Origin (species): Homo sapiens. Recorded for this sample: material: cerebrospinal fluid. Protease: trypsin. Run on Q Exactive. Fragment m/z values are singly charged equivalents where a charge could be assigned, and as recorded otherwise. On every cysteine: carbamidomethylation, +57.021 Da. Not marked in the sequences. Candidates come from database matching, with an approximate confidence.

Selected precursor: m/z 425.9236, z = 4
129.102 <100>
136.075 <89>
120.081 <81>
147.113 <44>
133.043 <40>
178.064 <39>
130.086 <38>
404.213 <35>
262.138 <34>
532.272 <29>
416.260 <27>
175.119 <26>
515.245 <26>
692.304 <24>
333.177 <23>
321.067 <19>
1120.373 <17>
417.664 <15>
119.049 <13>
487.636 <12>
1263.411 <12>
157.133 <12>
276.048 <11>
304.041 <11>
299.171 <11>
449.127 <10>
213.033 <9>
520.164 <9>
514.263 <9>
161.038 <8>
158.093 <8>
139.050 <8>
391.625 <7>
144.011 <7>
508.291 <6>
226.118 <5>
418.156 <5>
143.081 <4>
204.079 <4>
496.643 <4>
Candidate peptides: {"YKAAFTECCQAADK, carrying a calcium ion in place of two protons (+37.947 Da) at an undetermined site": 0.90}
Source protein: Albumin (ALB, P02768)
Measured neutral mass: 1699.665 Da
Fragment ions: 120.081 [imm F], 129.102 [y1-H2O], 130.086 [y1-NH3], 133.043 [imm C(cam)], 136.075 [imm Y], 143.081 [internal AA], 147.113 [y1], 262.138 [y2], 321.067 [internal CC], 333.177 [y3], 404.213 [y4], 417.664 [y7-H2O++], 418.156 [y7-NH3++], 449.127 [internal CCQ], 514.263 [y5-H2O], 515.245 [y5-NH3], 520.164 [internal CCQA], 532.272 [y5], 692.304 [y6], 1120.373 [y9]